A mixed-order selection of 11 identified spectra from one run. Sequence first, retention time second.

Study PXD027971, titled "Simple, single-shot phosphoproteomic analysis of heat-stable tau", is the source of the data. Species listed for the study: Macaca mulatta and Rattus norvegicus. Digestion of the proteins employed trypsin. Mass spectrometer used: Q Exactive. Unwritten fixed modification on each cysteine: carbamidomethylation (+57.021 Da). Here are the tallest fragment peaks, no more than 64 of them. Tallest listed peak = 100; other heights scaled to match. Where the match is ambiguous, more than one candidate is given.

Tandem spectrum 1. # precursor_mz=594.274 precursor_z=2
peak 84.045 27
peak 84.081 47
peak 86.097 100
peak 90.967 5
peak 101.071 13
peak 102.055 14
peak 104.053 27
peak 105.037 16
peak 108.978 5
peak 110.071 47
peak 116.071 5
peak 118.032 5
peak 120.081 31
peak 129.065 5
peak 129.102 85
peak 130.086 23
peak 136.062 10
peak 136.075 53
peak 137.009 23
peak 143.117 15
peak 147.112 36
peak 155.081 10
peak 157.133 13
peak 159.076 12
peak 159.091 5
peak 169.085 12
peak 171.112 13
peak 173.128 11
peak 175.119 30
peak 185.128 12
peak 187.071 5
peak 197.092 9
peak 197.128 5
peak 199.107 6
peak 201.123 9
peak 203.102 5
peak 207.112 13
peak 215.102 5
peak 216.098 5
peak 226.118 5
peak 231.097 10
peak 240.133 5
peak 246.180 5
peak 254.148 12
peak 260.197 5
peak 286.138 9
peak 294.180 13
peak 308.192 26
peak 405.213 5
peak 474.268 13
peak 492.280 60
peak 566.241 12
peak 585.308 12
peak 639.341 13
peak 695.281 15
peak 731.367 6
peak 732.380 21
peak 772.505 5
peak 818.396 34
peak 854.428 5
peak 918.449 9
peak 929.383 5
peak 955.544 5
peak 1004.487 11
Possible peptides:
1. ADM(ox)NTFPTFK (high)
Ions assigned:
147.112 y1
294.180 y2
492.280 y4
187.071 b2
129.102 y1-H2O
130.086 y1-NH3
474.268 y4-H2O
159.076 a2
84.081 immonium K-NH3
104.053 immonium M
120.081 immonium F
tR = 90.3 min

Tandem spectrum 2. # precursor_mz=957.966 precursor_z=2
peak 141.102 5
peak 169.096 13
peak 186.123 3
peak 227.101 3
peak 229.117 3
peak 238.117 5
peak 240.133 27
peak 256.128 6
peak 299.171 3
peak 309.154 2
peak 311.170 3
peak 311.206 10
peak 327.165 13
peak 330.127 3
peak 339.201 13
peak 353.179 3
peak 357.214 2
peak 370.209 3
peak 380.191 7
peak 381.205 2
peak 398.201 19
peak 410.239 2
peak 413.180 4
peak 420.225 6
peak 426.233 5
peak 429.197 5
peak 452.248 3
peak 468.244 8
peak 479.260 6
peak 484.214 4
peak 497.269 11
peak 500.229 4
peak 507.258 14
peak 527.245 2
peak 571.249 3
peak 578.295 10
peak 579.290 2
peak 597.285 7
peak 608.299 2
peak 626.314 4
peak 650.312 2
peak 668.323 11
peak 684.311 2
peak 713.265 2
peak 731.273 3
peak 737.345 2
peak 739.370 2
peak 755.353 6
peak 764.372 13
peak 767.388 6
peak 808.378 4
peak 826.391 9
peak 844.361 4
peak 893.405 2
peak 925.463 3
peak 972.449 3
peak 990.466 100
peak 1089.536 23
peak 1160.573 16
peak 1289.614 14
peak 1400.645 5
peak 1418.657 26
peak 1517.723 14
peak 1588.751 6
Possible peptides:
1. ASPAAVEEAVPEWASCLK (fairly high)
Ions assigned:
420.225 y3
507.258 y4
578.295 y5
764.372 y6
990.466 y8
1089.536 y9
1160.573 y10
1289.614 y11
1418.657 y12
1517.723 y13
1588.751 y14
256.128 b3
327.165 b4
398.201 b5
497.269 b6
626.314 b7
755.353 b8
826.391 b9
925.463 b10
972.449 y8-H2O
1400.645 y12-H2O
238.117 b3-H2O
309.154 b4-H2O
380.191 b5-H2O
479.260 b6-H2O
608.299 b7-H2O
737.345 b8-H2O
808.378 b9-H2O
299.171 a4
370.209 a5
141.102 internal PA-CO
169.096 internal PA
227.101 internal PE
229.117 internal VE
240.133 internal PAA
330.127 internal EEA
339.201 internal PAAV
413.180 internal PEW
429.197 internal AVEE
468.244 internal PAAVE
484.214 internal PEWA
571.249 internal PEWAS
597.285 internal PAAVEE
tR = 133.1 min

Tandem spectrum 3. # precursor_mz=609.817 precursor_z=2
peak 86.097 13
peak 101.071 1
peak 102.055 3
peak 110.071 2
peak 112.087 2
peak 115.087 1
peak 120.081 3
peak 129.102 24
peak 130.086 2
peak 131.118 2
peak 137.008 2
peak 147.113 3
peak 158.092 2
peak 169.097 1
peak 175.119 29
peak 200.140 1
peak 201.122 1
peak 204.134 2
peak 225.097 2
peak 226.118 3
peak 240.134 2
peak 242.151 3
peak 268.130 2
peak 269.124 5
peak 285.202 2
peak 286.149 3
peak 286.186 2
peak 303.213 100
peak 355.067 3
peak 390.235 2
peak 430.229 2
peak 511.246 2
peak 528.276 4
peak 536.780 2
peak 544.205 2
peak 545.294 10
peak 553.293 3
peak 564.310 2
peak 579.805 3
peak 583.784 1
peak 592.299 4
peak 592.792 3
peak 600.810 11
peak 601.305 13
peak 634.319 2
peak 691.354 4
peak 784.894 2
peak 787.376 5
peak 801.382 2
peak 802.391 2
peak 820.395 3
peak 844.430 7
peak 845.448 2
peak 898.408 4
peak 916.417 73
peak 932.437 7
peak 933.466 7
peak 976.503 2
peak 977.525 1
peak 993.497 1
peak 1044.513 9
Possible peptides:
1. ERLELCDKR (high)
Ions assigned:
175.119 y1
303.213 y2
691.354 y5
820.395 y6
545.294 y8^2+
286.149 b2
528.276 b4
801.382 b6
916.417 b7
1044.513 b8
158.092 y1-NH3
285.202 y2-H2O
286.186 y2-NH3
802.391 y6-H2O
536.780 y8-NH3^2+
269.124 b2-NH3
511.246 b4-NH3
898.408 b7-H2O
102.055 a1
600.810 prec-H2O^2+
601.305 prec-NH3^2+
86.097 immonium L/I
112.087 immonium R-NH3
tR = 62.5 min

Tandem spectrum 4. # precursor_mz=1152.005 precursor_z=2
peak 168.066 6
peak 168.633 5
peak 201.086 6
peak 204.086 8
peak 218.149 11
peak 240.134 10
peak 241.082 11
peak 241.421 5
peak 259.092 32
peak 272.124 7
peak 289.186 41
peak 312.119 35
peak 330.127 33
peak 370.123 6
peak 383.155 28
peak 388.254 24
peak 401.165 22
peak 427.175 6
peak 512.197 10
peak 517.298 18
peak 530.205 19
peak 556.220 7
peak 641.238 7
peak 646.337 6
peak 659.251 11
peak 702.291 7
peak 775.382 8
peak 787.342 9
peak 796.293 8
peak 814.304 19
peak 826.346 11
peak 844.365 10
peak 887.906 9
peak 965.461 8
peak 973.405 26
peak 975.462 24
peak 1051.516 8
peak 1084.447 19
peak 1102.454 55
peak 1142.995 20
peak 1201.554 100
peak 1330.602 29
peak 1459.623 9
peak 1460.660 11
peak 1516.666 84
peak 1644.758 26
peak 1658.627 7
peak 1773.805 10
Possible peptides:
1. EEAAEEKGEEPEAEEEEVAAK (high)
Ions assigned:
218.149 y2
289.186 y3
388.254 y4
517.298 y5
646.337 y6
775.382 y7
975.462 y9
1201.554 y11
1330.602 y12
1459.623 y13
1516.666 y14
1644.758 y15
1773.805 y16
259.092 b2
330.127 b3
401.165 b4
530.205 b5
659.251 b6
787.342 b7
844.365 b8
973.405 b9
1102.454 b10
241.082 b2-H2O
312.119 b3-H2O
383.155 b4-H2O
512.197 b5-H2O
641.238 b6-H2O
826.346 b8-H2O
1084.447 b10-H2O
1142.995 prec-H2O^2+
201.086 internal EA
272.124 internal EAA
556.220 internal PEAEE
tR = 56.3 min

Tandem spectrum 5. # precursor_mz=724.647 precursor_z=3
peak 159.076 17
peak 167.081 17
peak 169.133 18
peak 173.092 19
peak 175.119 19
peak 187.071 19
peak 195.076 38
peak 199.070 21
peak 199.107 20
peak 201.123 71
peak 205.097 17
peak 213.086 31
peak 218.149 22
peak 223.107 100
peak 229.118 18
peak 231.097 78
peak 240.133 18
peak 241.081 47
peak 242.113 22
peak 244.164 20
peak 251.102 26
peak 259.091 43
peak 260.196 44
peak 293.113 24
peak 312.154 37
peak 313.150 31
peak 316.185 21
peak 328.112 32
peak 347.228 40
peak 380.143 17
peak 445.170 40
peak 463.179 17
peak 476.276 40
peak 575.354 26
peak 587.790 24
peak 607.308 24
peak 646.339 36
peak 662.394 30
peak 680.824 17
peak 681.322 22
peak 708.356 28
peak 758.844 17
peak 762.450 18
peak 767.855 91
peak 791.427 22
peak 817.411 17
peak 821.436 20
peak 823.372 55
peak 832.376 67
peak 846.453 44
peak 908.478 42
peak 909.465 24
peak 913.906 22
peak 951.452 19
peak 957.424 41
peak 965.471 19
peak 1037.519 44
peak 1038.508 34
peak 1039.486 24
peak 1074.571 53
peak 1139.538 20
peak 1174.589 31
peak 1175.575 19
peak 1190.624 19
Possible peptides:
1. EESYESSGEHESLTMESLK (high)
Ions assigned:
260.196 y2
347.228 y3
476.276 y4
607.308 y5
708.356 y6
821.436 y7
908.478 y8
1037.519 y9
1174.589 y10
587.790 y10^2+
680.824 y12^2+
767.855 y14^2+
832.376 y15^2+
913.906 y16^2+
957.424 y17^2+
259.091 b2
758.844 y14-H2O^2+
823.372 y15-H2O^2+
241.081 b2-H2O
328.112 b3-H2O
231.097 a2
159.076 internal GE-CO
187.071 internal GE
201.123 internal SL
223.107 internal SY-CO
251.102 internal SY
293.113 internal YE
380.143 internal ESY
681.322 y12^2+ isotope
tR = 85.5 min

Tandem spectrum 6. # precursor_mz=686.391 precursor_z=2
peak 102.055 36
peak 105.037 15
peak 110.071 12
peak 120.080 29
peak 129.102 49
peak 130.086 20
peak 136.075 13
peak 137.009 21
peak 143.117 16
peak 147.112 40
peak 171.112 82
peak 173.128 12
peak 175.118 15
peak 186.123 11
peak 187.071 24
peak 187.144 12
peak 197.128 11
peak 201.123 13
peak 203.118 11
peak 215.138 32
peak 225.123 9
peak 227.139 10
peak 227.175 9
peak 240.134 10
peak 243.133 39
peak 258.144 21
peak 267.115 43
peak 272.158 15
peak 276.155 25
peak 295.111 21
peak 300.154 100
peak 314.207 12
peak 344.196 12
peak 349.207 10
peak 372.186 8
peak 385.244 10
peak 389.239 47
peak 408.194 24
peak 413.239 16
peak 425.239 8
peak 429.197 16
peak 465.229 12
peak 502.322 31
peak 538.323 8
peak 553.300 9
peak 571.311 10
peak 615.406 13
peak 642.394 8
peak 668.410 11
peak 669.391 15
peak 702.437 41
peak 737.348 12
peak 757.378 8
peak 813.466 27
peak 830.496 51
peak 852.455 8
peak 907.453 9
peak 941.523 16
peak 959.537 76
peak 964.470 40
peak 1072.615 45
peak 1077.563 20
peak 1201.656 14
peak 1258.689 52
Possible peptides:
1. IGELEQSLLLEK (high)
Ions assigned:
147.112 y1
276.155 y2
389.239 y3
502.322 y4
615.406 y5
702.437 y6
830.496 y7
959.537 y8
1072.615 y9
1201.656 y10
1258.689 y11
171.112 b2
300.154 b3
413.239 b4
129.102 y1-H2O
130.086 y1-NH3
258.144 y2-H2O
813.466 y7-NH3
941.523 y8-H2O
143.117 a2
272.158 a3
385.244 a4
173.128 internal SL-CO
187.071 internal GE
201.123 internal SL
215.138 internal EL-CO
225.123 internal EL-H2O
227.175 internal LL
243.133 internal EL
314.207 internal SLL
429.197 internal GELE
102.055 immonium E
tR = 119.7 min

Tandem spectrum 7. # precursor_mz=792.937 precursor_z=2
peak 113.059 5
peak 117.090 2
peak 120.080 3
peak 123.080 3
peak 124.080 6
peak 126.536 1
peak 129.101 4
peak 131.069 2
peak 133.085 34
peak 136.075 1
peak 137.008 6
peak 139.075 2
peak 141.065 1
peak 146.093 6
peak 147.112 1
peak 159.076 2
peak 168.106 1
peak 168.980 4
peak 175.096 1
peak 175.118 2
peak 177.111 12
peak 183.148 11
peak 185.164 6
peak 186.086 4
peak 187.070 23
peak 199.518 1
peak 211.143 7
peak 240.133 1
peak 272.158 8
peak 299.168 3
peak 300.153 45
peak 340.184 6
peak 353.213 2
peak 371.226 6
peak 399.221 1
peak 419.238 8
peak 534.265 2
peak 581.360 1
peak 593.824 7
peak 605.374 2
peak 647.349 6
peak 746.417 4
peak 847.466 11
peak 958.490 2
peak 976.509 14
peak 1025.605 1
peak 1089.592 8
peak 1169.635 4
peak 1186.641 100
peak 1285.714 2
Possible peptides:
1. GELVPLETVLDMLR (high)
Ions assigned:
175.118 y1
419.238 y3
534.265 y4
647.349 y5
746.417 y6
847.466 y7
976.509 y8
1089.592 y9
1186.641 y10
593.824 y10^2+
1285.714 y11
187.070 b2
300.153 b3
399.221 b4
958.490 y8-H2O
159.076 a2
272.158 a3
371.226 a4
183.148 internal PL-CO
211.143 internal PL
340.184 internal PLE
tR = 170.9 min

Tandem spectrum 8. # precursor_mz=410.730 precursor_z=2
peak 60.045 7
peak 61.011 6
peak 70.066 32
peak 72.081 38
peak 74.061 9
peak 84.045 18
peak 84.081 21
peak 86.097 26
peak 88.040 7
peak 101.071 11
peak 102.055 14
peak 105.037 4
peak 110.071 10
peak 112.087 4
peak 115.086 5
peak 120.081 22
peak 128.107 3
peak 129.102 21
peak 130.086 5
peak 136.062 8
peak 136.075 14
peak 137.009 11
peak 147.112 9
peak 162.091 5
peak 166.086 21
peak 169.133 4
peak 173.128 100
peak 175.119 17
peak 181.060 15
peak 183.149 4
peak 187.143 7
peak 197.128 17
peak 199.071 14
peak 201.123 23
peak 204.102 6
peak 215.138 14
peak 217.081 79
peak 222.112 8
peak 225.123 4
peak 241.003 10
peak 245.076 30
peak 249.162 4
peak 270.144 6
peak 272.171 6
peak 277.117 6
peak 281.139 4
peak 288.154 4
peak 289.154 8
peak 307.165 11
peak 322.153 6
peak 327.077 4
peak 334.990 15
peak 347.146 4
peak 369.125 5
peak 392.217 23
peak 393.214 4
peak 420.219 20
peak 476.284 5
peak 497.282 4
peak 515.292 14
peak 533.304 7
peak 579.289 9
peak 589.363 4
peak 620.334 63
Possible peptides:
1. TVSIGTSR (high)
Ions assigned:
175.119 y1
420.219 y4
533.304 y5
620.334 y6
201.123 b2
288.154 b3
515.292 y5-H2O
270.144 b3-H2O
74.061 a1
173.128 a2
60.045 immonium S
72.081 immonium V
86.097 immonium L/I
112.087 immonium R-NH3
tR = 34.6 min

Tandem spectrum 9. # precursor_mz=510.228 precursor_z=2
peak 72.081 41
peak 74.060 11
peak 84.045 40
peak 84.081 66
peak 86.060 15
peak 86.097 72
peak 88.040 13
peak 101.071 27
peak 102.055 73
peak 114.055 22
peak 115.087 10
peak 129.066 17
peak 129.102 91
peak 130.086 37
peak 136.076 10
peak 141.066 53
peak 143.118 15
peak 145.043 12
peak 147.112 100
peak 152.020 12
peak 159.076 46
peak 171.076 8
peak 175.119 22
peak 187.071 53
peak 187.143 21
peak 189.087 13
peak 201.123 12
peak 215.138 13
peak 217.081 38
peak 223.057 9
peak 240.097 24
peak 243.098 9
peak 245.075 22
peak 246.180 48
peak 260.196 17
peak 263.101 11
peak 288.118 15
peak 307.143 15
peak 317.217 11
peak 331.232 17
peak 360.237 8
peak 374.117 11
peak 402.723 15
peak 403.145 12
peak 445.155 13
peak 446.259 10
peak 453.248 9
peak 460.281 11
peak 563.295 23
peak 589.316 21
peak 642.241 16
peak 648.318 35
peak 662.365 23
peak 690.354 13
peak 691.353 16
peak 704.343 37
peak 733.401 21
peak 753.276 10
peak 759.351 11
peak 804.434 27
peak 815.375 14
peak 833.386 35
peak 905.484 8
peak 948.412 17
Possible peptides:
1. ADEDEEALK (high)
Ions assigned:
147.112 y1
260.196 y2
331.232 y3
589.316 y5
704.343 y6
833.386 y7
948.412 y8
187.071 b2
129.102 y1-H2O
130.086 y1-NH3
815.375 y7-H2O
159.076 a2
288.118 a3
374.117 internal EDE
445.155 internal DEEA
84.045 immonium E-H2O
84.081 immonium K-NH3
86.097 immonium L/I
88.040 immonium D
102.055 immonium E
Probably co-isolated: TDAAVEMKR, 2+, precursor 510.76. Ions: y1 175.119, b2 217.081, y4 563.295, y5 662.365, y6 733.401, y7 804.434
tR = 31.5 min

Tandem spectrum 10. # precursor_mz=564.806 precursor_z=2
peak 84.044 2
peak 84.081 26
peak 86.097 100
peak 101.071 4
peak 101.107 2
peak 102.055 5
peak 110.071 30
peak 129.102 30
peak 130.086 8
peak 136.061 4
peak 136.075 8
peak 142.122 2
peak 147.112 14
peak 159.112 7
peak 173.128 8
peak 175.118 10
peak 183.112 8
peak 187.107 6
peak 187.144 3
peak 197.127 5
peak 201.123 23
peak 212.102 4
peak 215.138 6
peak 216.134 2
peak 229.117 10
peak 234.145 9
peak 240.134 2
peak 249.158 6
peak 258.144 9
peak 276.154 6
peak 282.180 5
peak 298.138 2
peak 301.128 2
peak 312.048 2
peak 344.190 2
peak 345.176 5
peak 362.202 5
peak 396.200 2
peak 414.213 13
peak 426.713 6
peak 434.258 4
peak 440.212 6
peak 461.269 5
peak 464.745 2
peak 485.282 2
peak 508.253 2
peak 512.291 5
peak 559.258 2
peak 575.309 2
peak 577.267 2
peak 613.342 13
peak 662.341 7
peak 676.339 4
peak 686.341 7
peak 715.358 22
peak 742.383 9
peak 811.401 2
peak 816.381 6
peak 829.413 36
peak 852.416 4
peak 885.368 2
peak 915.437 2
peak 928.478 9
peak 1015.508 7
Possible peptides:
1. LSVSETSLHR (high)
Ions assigned:
175.118 y1
512.291 y4
613.342 y5
742.383 y6
829.413 y7
928.478 y8
464.745 y8^2+
1015.508 y9
508.253 y9^2+
201.123 b2
811.401 y7-H2O
183.112 b2-H2O
282.180 b3-H2O
686.341 b7-H2O
173.128 a2
159.112 internal SV-CO
187.107 internal SV
84.044 immonium E-H2O
86.097 immonium L/I
102.055 immonium E
110.071 immonium H
tR = 55.8 min

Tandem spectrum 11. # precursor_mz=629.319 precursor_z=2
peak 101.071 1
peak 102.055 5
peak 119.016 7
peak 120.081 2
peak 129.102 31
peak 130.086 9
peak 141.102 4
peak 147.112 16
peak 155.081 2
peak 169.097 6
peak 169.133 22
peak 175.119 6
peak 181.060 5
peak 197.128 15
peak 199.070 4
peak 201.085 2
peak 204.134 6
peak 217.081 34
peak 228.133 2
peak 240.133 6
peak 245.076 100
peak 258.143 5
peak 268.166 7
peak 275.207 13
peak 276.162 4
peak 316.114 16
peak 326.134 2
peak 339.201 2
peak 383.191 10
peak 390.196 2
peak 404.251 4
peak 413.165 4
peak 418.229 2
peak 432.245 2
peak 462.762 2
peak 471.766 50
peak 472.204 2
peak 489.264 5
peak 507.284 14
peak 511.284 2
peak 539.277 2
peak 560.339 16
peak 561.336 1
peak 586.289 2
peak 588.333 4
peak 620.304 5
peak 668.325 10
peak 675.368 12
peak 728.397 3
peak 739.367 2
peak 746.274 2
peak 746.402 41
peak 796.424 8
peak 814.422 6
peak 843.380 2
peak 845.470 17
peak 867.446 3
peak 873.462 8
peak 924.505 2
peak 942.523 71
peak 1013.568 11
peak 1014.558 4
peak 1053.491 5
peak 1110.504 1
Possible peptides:
1. DEAPVADGVEKK (high)
Ions assigned:
147.112 y1
275.207 y2
404.251 y3
560.339 y5
675.368 y6
746.402 y7
845.470 y8
942.523 y9
471.766 y9^2+
1013.568 y10
507.284 y10^2+
245.076 b2
316.114 b3
413.165 b4
129.102 y1-H2O
130.086 y1-NH3
728.397 y7-H2O
924.505 y9-H2O
462.762 y9-H2O^2+
217.081 a2
141.102 internal AP-CO
169.097 internal AP
169.133 internal PV-CO
197.128 internal PV
201.085 internal EA
240.133 internal EK-H2O
258.143 internal EK
268.166 internal APV
339.201 internal APVA
383.191 internal PVAD
539.277 internal PVADGV
102.055 immonium E
tR = 34.1 min